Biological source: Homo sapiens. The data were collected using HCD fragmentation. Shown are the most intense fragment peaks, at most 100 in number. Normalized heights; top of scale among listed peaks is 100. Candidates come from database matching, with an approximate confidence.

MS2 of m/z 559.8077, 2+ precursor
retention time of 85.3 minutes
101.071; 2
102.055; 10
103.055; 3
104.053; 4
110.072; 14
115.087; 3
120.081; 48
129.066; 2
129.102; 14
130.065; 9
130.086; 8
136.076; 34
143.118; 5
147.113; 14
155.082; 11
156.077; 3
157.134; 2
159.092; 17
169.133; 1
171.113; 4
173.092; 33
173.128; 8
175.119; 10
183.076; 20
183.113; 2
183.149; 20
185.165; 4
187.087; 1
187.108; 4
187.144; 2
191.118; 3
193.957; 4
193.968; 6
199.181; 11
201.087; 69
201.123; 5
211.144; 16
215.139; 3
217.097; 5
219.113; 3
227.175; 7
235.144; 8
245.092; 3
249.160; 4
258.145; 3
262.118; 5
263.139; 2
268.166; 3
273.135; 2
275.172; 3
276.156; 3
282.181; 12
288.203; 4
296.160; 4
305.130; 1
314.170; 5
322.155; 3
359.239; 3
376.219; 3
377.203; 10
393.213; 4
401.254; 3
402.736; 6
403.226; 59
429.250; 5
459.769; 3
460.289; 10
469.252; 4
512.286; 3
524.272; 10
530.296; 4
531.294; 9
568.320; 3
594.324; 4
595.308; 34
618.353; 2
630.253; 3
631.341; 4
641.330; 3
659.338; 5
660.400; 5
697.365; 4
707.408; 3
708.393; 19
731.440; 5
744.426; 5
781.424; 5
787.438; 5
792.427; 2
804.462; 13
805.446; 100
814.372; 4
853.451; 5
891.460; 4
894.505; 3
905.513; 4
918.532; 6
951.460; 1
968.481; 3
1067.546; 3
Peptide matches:
* EALPLAFTQ[+0.9840]K (prob. 0.99)
Elemental formula: C52H83N11O16; Precursor mass error: -1.0 ppm; Matched intensity: 61%; Bond coverage: 8 of 9; Observed mass: 1117.601 Da; Order taken from the database: E1-A2
Peaks accounted for: 102.055 (a1), 120.081 (F immonium), 129.102 (y1-H2O), 130.086 (y1-NH3), 147.113 (y1), 173.092 (a2), 183.076 (b2-H2O), 183.149 (LP-CO internal), 191.118 (AF-CO internal), 201.087 (b2), 211.144 (LP internal), 219.113 (AF internal), 258.145 (y2-H2O), 276.156 (y2), 282.181 (ALP internal), 296.160 (b3-H2O), 314.170 (b3), 377.203 (y3), 393.213 (b4-H2O), 403.226 (y7 2+), 429.250 (PLAF internal), 459.769 (y8 2+), 524.272 (y4), 530.296 (PLAFT internal), 595.308 (y5), 659.338 (PLAFTQ[+0.9840] internal), 708.393 (y6), 787.438 (y7-H2O), 805.446 (y7), 918.532 (y8)